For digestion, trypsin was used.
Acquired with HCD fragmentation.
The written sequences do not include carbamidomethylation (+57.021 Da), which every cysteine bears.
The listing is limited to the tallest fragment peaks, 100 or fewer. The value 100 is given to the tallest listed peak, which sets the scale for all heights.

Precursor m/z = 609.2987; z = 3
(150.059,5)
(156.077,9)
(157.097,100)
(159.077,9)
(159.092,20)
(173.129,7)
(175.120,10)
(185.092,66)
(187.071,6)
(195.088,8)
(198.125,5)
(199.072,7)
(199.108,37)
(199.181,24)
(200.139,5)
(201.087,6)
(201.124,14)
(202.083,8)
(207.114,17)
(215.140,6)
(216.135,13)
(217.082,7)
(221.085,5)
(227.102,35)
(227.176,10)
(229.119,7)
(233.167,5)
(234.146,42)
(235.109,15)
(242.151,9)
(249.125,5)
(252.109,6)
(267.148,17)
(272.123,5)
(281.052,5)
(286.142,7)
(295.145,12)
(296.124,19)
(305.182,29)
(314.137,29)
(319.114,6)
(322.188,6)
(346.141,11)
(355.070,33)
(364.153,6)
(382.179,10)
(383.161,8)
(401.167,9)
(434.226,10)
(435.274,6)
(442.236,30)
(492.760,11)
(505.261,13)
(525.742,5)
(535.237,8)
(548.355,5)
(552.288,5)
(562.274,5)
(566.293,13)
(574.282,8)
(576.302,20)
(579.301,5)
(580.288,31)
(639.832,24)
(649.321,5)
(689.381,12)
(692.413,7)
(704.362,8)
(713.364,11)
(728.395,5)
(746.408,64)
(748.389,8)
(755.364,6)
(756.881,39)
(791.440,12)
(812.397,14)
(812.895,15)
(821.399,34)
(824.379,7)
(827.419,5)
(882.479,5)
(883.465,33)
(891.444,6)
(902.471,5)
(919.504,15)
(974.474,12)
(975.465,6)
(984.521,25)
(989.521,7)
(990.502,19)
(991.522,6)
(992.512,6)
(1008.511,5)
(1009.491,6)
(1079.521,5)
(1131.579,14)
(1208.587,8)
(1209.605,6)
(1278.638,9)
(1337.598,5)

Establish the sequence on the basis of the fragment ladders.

Precursor at m/z 609.2987 and 3+, hence neutral mass 1824.874 Da.

y ladder from the C-terminus, baseline water + proton = 19.018:
y2 234.146: +215.128 = a gap that fits K + S (order open)
y3 305.182: +71.036 = A
y4 434.226: +129.044 = E
y5 505.261: +71.035 = A
y6 576.302: +71.041 = A
y7 689.381: +113.079 = L/I
y8 746.408: +57.027 = G
y9 883.465: +137.057 = H
y10 984.521: +101.056 = T
y11 1131.579: +147.058 = F
y12 1278.638: +147.059 = F
Delta (MH+ - last y): 547.24 = an unassigned stretch

Reading from the N-terminal end, the b series starts at a proton (1.007):
b2 185.092: +184.085 = a gap that fits P + S (order open)
b3 314.137: +129.045 = E
b4 401.167: +87.030 = S

Joining the ladders at b 401.167 and y 1278.638: 147.08 = F

The steps fix [184.085 Da]ESFFFTHGLAAEA[215.128 Da], where a mass stands for residues that they leave open. L is written for L/I.

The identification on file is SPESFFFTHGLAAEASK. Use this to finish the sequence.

The gap of 184.085 is SP, calculated 184.085.
The gap of 215.128 is SK, calculated 215.127.
Total: 1824.868 Da calculated, 1824.874 Da from the precursor.

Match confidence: secure
Peak annotations: 157.10 a2, 159.08 int. AS, 185.09 b2, 195.09 int. HG, 199.07 int. ES-H2O, 199.11 int. PE-CO, 201.09 int. AE, 207.11 int. SF-CO, 216.14 y2-H2O, 217.08 int. ES, 227.10 int. PE, 234.15 y2, 235.11 int. SF, 242.15 int. GLA, 249.13 int. FT, 267.15 int. FF-CO, 272.12 int. AAE, 286.14 a3, 295.15 int. FF, 296.12 b3-H2O, 305.18 y3, 314.14 b3, 346.14 int. ESF-H2O, 364.15 int. ESF, 382.18 int. SFF, 383.16 b4-H2O, 401.17 b4, 434.23 y4, 442.24 y9++, 492.76 y10++, 505.26 y5, 566.29 y11++, 576.30 y6, 580.29 y16+++, 639.83 y12++, 689.38 y7, 704.36 y13-H2O++, 713.36 y13++, 728.40 y8-H2O, 746.41 y8, 756.88 y14++, 812.40 y15-H2O++, 812.90 y15-NH3++, 821.40 y15++, 883.47 y9, 984.52 y10, 1131.58 y11, 1278.64 y12
Likely interfering peptide: DALQNEILFR (2+), giving 175.12 y1, 187.07 b2, 322.19 y2, 435.27 y3, 548.36 y4, 791.44 y6, 919.50 y7